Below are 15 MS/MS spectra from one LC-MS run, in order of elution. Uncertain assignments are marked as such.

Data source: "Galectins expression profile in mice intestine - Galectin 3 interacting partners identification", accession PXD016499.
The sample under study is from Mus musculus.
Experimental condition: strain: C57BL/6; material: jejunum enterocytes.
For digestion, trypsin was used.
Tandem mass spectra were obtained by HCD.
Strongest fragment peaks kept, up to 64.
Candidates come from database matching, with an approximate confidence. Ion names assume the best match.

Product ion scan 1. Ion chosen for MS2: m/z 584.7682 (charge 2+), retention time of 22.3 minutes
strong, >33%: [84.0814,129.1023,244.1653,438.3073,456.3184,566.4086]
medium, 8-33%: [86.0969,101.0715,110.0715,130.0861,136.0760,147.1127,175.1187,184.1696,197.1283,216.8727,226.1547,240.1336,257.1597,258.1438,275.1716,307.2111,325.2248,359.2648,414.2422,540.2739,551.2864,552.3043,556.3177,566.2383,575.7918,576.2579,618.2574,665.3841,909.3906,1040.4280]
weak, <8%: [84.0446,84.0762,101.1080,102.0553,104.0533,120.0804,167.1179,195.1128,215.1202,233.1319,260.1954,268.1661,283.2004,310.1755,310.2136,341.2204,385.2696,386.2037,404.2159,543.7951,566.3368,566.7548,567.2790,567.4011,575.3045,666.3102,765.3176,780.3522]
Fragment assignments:
84.0446 → Imm-E-18
84.0814 → Imm-K-17
101.0715 → Imm-Q
101.1080 → a1
102.0553 → Imm-E
104.0533 → Imm-M
120.0804 → Imm-F
129.1023 → y1-18
130.0861 → y1-17
147.1127 → y1
257.1597 → y2-18
258.1438 → y2-17
275.1716 → y2
386.2037 → y3-18
404.2159 → y3
551.2864 → y4
576.2579 → parent-17(2+)
618.2574 → b5
666.3102 → y5
765.3176 → b6
780.3522 → y6
909.3906 → y7
1040.4280 → y8
Possible peptides:
* KMENDFEQK - 99%

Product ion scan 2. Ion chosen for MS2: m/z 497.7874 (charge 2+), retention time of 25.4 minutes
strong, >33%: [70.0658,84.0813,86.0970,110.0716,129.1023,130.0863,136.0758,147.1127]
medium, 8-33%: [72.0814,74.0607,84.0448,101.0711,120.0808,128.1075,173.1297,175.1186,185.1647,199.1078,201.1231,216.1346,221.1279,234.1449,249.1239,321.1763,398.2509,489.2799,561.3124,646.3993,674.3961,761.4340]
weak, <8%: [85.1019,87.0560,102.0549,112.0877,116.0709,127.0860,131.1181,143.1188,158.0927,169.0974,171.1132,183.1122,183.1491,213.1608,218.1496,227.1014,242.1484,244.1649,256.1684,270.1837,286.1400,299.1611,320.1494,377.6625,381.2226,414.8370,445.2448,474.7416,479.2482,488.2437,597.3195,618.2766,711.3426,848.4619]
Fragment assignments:
84.0448 → Imm-Q-17
84.0813 → Imm-K-17
86.0970 → Imm-L/I
101.0711 → Imm-Q
112.0877 → Imm-R-17
129.1023 → y1-18
130.0863 → y1-17
136.0758 → Imm-Y
147.1127 → y1
216.1346 → y2-18
234.1449 → y2
299.1611 → y5(2+)
321.1763 → y3
381.2226 → b6(2+)
398.2509 → b3
489.2799 → parent-17(2+)
561.3124 → b4
597.3195 → y5
646.3993 → a5
674.3961 → b5
761.4340 → b6
848.4619 → b7
Possible peptides:
* RLQYLSSK - 98%

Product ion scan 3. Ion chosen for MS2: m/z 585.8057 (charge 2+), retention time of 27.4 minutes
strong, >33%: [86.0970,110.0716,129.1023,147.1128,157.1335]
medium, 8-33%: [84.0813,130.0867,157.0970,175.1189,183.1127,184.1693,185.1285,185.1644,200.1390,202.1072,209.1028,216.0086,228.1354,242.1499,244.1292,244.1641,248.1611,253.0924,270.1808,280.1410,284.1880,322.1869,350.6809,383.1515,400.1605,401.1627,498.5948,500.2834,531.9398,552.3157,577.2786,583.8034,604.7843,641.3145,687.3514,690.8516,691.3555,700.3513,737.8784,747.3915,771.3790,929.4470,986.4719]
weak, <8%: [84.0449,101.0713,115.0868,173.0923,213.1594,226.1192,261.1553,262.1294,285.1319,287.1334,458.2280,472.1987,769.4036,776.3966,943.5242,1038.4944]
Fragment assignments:
86.0970 → Imm-L/I
110.0716 → Imm-H
157.1335 → a2
175.1189 → y1
185.1285 → b2
226.1192 → int. APG
242.1499 → b3
287.1334 → int. GSAA
322.1869 → y2
350.6809 → y6(2+)
700.3513 → y6
771.3790 → y7
929.4470 → y9
986.4719 → y10
Possible peptides:
* AIGSAAPGHSFR - 99%

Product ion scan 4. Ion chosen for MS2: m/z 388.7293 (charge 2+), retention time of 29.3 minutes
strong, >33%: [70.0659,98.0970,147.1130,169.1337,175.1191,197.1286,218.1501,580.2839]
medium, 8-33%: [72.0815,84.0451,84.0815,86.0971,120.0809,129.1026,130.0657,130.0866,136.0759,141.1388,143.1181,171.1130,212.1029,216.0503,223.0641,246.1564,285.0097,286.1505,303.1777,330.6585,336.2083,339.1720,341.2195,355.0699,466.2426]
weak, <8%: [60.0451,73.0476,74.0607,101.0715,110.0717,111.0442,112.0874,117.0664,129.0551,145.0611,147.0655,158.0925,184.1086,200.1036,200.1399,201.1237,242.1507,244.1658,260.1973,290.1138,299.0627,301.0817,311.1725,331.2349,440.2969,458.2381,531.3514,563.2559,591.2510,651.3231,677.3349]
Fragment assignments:
60.0451 → a1
74.0607 → Imm-T
84.0815 → Imm-K-17
86.0971 → Imm-L/I
117.0664 → a2
129.1026 → y1-18
130.0866 → y1-17
145.0611 → b2
147.1130 → y1
260.1973 → y2
331.2349 → y3
336.2083 → y7-18(2+)
531.3514 → y5
Possible peptides:
* SGTSIALK - 85%

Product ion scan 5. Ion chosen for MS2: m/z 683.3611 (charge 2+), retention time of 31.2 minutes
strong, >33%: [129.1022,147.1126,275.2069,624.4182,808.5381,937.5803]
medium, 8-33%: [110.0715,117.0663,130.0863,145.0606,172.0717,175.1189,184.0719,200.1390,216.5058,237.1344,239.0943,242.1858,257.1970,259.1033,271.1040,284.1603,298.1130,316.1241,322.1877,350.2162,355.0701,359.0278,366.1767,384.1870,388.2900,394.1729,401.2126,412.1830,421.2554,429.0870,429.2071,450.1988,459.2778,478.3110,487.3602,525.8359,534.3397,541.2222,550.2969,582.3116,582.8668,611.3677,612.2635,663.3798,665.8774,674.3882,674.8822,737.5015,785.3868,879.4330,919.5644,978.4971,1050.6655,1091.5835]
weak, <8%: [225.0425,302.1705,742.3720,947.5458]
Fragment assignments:
175.1189 → y1
284.1603 → b3-18
302.1705 → b3
459.2778 → y3
582.3116 → y9(2+)
785.3868 → y6-17
Possible peptides:
* TTVYVVEDQRR - 85%
Probably co-isolated: GSGNLEAIHVIKK, charge 2, m/z 683.40; its peaks: b2 145.0606, y1 147.1126, y2 275.2069, b4 316.1241, y3 388.2900, b5 429.2071, y4 487.3602, y5 624.4182, y6 737.5015, b8 742.3720, y7 808.5381, b9 879.4330, y8 937.5803, b10 978.4971, y9 1050.6655, b11 1091.5835

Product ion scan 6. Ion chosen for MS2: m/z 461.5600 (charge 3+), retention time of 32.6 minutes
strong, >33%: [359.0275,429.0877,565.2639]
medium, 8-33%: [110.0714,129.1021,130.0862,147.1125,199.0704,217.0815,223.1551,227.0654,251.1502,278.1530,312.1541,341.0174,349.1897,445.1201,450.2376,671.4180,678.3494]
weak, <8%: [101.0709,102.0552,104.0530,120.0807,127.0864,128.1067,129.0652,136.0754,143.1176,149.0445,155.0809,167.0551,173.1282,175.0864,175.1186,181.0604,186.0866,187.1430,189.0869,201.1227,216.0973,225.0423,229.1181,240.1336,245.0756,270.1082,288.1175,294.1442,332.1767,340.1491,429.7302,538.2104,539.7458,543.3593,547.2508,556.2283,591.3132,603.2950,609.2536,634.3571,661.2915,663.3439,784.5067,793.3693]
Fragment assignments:
101.0709 → Imm-Q
104.0530 → Imm-M
129.1021 → y1-18
130.0862 → y1-17
147.1125 → y1
173.1282 → a2
201.1227 → b2
539.7458 → y9-17(2+)
634.3571 → y5
Possible peptides:
* LSSQM(ox)ADDMLKK - 80%
* LSSQMADDM(ox)LKK - 5%
The peaks do not settle the modification site.

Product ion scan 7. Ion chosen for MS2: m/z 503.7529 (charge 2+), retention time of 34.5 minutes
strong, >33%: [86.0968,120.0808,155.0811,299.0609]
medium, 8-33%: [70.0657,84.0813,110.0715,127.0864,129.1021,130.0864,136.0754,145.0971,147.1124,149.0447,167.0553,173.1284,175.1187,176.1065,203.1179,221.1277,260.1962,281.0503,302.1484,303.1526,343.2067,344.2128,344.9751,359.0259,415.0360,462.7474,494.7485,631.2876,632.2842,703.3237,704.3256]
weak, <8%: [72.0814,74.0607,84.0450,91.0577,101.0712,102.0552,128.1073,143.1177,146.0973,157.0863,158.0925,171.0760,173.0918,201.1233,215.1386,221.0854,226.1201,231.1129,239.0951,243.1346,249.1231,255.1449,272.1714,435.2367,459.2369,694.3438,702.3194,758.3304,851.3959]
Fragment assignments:
84.0450 → Imm-Q-17
86.0968 → Imm-L/I
101.0712 → a1
158.0925 → y1-17
175.1187 → y1
435.2367 → y3
494.7485 → parent-18(2+)
Possible peptides:
* QSLDQLM(ox)R - 85%

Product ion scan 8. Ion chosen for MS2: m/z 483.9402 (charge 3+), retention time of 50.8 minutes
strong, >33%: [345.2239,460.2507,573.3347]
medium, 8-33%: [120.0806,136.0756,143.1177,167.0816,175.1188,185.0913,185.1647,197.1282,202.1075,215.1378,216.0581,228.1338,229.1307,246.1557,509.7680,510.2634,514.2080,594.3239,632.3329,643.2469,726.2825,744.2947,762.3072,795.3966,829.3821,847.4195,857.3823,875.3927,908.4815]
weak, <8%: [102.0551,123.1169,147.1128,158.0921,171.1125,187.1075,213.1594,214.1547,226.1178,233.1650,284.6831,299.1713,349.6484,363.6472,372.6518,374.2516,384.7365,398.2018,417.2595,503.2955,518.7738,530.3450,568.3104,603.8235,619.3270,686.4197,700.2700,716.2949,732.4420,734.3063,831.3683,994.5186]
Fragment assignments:
120.0806 → Imm-F
147.1128 → y1
185.1647 → a2
213.1594 → b2
417.2595 → y4
530.3450 → y5
619.3270 → y12(2+)
732.4420 → y7
994.5186 → y9
Possible peptides:
* VLATAFDTTLGGRK - 90%
Probably co-isolated: ELAVQIYEEARK, charge 3, m/z 483.60; its peaks: y3 374.2516, y4 503.2955, y5 632.3329, y6 795.3966, y7 908.4815

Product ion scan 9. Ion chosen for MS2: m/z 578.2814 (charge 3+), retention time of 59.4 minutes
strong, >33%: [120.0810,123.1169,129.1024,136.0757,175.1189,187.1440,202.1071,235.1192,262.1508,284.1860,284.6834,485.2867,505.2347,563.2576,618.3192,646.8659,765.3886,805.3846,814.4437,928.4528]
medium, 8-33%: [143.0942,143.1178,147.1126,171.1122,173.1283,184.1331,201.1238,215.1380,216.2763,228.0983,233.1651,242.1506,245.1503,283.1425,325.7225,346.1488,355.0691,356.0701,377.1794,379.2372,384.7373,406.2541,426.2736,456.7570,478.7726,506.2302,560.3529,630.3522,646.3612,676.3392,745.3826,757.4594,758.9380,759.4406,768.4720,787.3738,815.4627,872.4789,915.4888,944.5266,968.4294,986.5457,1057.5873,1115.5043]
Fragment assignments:
120.0810 → Imm-F
136.0757 → Imm-Y
175.1189 → y1
235.1192 → b2
242.1506 → int. QL
262.1508 → y2
346.1488 → b3-18
377.1794 → y3
505.2347 → y4
563.2576 → b5
618.3192 → y5
676.3392 → b6
765.3886 → y6
787.3738 → b7-18
805.3846 → b7
928.4528 → y7
1115.5043 → b9
Possible peptides:
* HPEAQLEYFIQDSR - 99%

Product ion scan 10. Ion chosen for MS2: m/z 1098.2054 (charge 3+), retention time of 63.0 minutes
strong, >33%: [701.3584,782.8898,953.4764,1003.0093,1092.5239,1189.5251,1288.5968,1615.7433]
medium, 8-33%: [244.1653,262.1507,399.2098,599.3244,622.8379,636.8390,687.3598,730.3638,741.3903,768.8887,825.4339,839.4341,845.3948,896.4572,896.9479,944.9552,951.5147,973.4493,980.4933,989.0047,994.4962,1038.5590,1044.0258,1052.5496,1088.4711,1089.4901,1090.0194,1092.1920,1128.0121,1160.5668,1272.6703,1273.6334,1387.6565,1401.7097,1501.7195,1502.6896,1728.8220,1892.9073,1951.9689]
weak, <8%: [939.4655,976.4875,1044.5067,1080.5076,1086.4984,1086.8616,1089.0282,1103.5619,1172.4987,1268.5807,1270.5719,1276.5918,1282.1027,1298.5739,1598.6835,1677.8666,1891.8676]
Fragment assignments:
262.1507 → y2
399.2098 → y3
599.3244 → y5
636.8390 → b12(2+)
701.3584 → b13(2+)
730.3638 → y6
741.3903 → b7
782.8898 → b14(2+)
839.4341 → b15(2+)
845.3948 → y7
896.4572 → b16(2+)
944.9552 → b17-17(2+)
951.5147 → b9
953.4764 → b17(2+)
973.4493 → y8
994.4962 → b18-17(2+)
1003.0093 → b18(2+)
1038.5590 → b10
1044.0258 → b19-17(2+)
1052.5496 → b19(2+)
1088.4711 → y9
1092.1920 → parent-18(3+)
1092.5239 → parent-17(3+)
1128.0121 → y19(2+)
1160.5668 → b21(2+)
1172.4987 → y10-17
1189.5251 → y10
1270.5719 → y11-18
1272.6703 → b12
1276.5918 → y22(2+)
1282.1027 → b23(2+)
1288.5968 → y11
1387.6565 → y12
1401.7097 → b13
1501.7195 → y13
1615.7433 → y14
1677.8666 → b15
1728.8220 → y15
1891.8676 → y16
Possible peptides:
* GEGELVRPLSPHEYINNVVTDQDMSLHSR - 99%

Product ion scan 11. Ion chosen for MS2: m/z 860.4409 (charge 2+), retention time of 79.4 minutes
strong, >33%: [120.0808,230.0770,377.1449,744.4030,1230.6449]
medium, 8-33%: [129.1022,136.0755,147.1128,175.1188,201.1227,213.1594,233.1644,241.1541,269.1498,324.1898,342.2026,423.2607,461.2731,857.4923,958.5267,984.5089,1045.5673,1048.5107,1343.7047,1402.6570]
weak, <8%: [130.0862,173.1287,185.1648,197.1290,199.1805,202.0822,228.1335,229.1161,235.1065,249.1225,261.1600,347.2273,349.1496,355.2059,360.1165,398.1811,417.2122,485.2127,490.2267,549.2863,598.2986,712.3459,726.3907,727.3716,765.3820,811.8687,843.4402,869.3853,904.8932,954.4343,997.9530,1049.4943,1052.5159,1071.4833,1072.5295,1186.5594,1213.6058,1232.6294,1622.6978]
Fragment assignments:
120.0808 → Imm-F
129.1022 → y1-18
130.0862 → y1-17
147.1128 → y1
173.1287 → int. SL-28
201.1227 → int. SL
202.0822 → a2
230.0770 → b2
233.1644 → int. FI-28
261.1600 → int. FI
347.2273 → y3
349.1496 → a3
360.1165 → b3-17
377.1449 → b3
398.1811 → int. PWN
461.2731 → y4
485.2127 → int. PWNS
490.2267 → b4
598.2986 → int. PWNSL
726.3907 → y6-18
727.3716 → y6-17
744.4030 → y6
857.4923 → y7
958.5267 → y8
1045.5673 → y9
1230.6449 → y11
Possible peptides:
* NDFIGQSTIPWNSLK - 99%

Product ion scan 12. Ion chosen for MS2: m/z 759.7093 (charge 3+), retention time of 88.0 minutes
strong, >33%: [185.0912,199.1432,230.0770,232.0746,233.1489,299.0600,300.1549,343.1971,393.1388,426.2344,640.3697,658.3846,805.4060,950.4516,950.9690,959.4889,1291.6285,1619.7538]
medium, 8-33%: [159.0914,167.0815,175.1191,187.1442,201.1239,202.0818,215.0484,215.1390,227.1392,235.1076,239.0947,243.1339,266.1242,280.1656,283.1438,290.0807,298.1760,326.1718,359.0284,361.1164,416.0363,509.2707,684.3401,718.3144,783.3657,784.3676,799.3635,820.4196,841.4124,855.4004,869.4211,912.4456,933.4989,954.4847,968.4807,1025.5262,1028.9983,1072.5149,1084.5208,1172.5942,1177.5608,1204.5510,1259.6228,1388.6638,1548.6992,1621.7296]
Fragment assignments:
215.1390 → y2-18
232.0746 → b2
233.1489 → y2
280.1656 → int. PSL-18
298.1760 → int. PSL
300.1549 → int. DLA
343.1971 → y3-18
361.1164 → b3
426.2344 → int. PSLQ
640.3697 → y6-18
718.3144 → b12(2+)
950.4516 → b17-17(2+)
1548.6992 → b13
1619.7538 → b14
Possible peptides:
* AC(cam)ESFLLDNRNDLAPSLQTL - 90%

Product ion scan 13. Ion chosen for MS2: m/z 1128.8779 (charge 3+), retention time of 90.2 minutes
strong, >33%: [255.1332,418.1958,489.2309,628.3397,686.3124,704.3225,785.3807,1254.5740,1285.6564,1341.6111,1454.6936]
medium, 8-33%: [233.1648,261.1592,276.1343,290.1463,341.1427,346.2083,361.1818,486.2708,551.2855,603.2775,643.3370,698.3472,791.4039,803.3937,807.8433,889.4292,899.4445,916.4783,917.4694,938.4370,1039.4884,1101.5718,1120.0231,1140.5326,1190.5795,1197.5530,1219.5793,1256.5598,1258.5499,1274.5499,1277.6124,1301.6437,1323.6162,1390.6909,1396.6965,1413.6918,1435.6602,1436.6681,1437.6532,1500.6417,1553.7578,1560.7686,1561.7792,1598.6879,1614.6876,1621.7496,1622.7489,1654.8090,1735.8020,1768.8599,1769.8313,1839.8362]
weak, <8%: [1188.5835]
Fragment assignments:
233.1648 → a2
261.1592 → b2
341.1427 → int. PEN
346.2083 → y3
486.2708 → int. PLFQ
551.2855 → y10(2+)
643.3370 → y12(2+)
686.3124 → b11(2+)
698.3472 → y13-18(2+)
807.8433 → b13(2+)
917.4694 → y8
1101.5718 → y10
1188.5835 → y11
1256.5598 → b10-18
1274.5499 → b10
1285.6564 → y12
1396.6965 → y13-17
1413.6918 → y13
1500.6417 → b12
1560.7686 → y14
1561.7792 → y14 13C
1614.6876 → b13
Possible peptides:
* FILDGWHEM(ox)EPENPLFQPSPSMNNLVAQK - 90%

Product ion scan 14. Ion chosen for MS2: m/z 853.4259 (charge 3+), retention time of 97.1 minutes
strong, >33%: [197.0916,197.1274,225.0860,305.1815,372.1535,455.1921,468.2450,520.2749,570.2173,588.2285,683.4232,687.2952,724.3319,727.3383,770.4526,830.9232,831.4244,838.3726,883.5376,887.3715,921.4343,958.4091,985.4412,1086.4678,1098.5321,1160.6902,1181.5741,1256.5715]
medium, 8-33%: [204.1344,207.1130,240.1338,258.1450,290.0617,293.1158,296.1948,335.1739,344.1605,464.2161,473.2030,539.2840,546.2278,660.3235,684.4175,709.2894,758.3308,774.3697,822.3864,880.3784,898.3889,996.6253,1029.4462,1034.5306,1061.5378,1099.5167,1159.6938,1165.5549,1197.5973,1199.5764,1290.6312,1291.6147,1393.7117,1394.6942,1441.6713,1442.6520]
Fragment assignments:
258.1450 → y2-18
520.2749 → y4
724.3319 → y6
838.3726 → y7
880.3784 → b8-18
898.3889 → b8
985.4412 → y8
1034.5306 → y9-64
1098.5321 → y9
1165.5549 → b11
1197.5973 → y10
1393.7117 → y12
Possible peptides:
* GYYEQTGVGPLPVVLFNGM(ox)PFEK - 90%

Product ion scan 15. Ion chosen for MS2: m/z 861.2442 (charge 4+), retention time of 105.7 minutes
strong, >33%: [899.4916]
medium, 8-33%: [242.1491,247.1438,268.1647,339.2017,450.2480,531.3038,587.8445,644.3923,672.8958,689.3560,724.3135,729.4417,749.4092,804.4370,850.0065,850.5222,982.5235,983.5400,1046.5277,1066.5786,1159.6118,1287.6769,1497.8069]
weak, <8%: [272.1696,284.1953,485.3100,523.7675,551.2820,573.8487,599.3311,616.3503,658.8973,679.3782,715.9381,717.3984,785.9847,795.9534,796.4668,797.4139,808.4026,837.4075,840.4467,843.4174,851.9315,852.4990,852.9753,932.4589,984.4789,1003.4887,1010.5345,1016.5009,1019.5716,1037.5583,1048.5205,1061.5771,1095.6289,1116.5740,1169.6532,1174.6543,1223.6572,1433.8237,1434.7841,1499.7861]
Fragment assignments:
242.1491 → int. LGA
247.1438 → b2
268.1647 → int. PLG
284.1953 → int. IIG
339.2017 → int. IQP
450.2480 → y8(2+)
523.7675 → y9(2+)
551.2820 → int. PPNLE
679.3782 → int. PPNLEK
689.3560 → y6
749.4092 → y14(2+)
797.4139 → b7
804.4370 → y15-18(2+)
852.4990 → b16(2+)
899.4916 → y8
982.5235 → y9-64
1046.5277 → y9
1159.6118 → y10
1287.6769 → y12
1497.8069 → y14
Possible peptides:
* VFPPNLEKPTLAIIGLIQPLGAIM(ox)PISELQGR - 90%